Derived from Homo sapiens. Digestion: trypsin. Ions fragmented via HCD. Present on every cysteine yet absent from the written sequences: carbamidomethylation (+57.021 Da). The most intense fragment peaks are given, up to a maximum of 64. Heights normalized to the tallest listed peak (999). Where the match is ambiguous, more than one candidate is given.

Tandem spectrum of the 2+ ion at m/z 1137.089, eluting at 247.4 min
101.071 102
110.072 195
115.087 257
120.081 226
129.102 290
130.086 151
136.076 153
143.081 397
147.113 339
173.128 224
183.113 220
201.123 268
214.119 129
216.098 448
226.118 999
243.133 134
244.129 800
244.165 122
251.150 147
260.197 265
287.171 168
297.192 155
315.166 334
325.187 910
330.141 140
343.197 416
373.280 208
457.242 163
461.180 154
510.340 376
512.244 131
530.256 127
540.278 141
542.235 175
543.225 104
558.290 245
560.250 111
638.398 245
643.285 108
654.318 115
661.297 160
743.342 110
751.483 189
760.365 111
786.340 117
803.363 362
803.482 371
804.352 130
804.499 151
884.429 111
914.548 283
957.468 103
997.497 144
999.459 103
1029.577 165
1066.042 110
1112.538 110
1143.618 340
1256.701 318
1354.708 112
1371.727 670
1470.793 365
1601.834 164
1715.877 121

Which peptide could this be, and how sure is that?
1. (+43.01)-VTVNTNMVDLNDYLQHILK, 99%

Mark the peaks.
[(147.113, "y1 +K"), (260.197, "y2 +L"), (373.280, "y3 +I"), (510.340, "y4 +H"), (638.398, "y5 +Q"), (751.483, "y6 +L"), (914.548, "y7 +Y"), (1029.577, "y8 +D"), (1143.618, "y9 +N"), (1256.701, "y10 +L"), (1371.727, "y11 +D"), (1470.793, "y12 +V"), (1601.834, "y13 +M"), (1715.877, "y14 +N"), (1066.042, "y18(2+)"), (143.081, "b1 +(+43.01)-V"), (244.129, "b2 +T"), (343.197, "b3 +V"), (457.242, "b4 +N"), (558.290, "b5 +T"), (129.102, "y1-H2O"), (130.086, "y1-NH3"), (1354.708, "y11-NH3"), (957.468, "y16-NH3(2+)"), (226.118, "b2-H2O"), (325.187, "b3-H2O"), (540.278, "b5-H2O"), (654.318, "b6-H2O"), (786.340, "b7-NH3"), (884.429, "b8-H2O"), (999.459, "b9-H2O"), (1112.538, "b10-H2O"), (115.087, "a1"), (173.128, "int(TV-CO)"), (183.113, "int(TV-H2O)"), (201.123, "int(TV)"), (214.119, "int(VN)"), (216.098, "int(NT)"), (251.150, "int(HI)"), (315.166, "int(TVN)"), (330.141, "int(NTN)"), (461.180, "int(NTNM)"), (101.071, "Q immonium"), (110.072, "H immonium"), (136.076, "Y immonium")]

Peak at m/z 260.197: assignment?
The peak at m/z 260.197 belongs to y2, i.e. the last 2 residues (LK), charge 1+.